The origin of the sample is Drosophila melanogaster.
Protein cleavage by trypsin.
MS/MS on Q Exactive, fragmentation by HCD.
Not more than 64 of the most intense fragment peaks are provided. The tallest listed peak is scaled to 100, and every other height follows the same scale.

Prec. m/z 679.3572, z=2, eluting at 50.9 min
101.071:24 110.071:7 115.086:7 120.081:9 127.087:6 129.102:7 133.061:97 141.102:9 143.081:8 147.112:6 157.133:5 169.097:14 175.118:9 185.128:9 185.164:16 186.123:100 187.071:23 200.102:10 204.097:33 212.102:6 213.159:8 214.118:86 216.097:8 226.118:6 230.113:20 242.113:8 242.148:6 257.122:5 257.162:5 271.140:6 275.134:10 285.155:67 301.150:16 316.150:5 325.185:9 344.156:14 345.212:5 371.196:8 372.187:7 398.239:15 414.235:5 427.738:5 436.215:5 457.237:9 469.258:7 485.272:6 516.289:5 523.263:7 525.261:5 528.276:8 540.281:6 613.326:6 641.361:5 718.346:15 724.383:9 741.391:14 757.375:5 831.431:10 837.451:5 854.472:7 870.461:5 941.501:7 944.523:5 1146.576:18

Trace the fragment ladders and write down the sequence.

Precursor m/z 679.3572, charge 2+, neutral mass 1356.700 Da.

Series: y; read from: C-terminus; start: water plus a proton (19.018):
y1 133.061: +114.043 = N
y2 204.097: +71.036 = A
y3 275.134: +71.037 = A
MH+ minus the last y ion: 1082.57 = an unread stretch

b-ion series, N-terminus onward, starting at 1.007 (a proton):
b2 214.118: +213.111 = a mass that would fit G + R, or N + V
b3 285.155: +71.037 = A
b4 398.239: +113.084 = L/I
b5 485.272: +87.033 = S
b6 613.326: +128.054 = Q
b7 741.391: +128.065 = Q
b8 854.472: +113.081 = L/I

Joining the ladders at b 854.472 and y 275.134: 229.11 = a mass that would fit Q + T

Together the steps give (213.111 Da)ALSQQL(229.11 Da)AAN, with each open stretch written as its mass. L is written for L/I.

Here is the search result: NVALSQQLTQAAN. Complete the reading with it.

Gap 213.111 -> NV (213.111)
Gap 229.11 -> TQ (229.106)
The whole peptide comes to 1356.700 Da, against 1356.700 measured.

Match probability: 0.99
Fragment annotation: 133.061 y1+; 204.097 y2+; 275.134 y3+; 214.118 b2+; 285.155 b3+; 398.239 b4+; 485.272 b5+; 613.326 b6+; 741.391 b7+; 854.472 b8+; 187.071 y2-NH3+; 257.122 y3-H2O+; 837.451 b8-NH3+; 186.123 a2+; 257.162 a3+; 115.086 internal-AA-CO; 143.081 internal-AA; 157.133 internal-AL-CO; 185.128 internal-AL; 200.102 internal-QA; 212.102 internal-TQ-H2O; 216.097 internal-SQ; 230.113 internal-TQ; 242.148 internal-QL; 271.140 internal-QAA; 301.150 internal-TQA; 344.156 internal-SQQ; 372.187 internal-TQAA; 414.235 internal-LTQA; 457.237 internal-LSQQ; 101.071 imm Q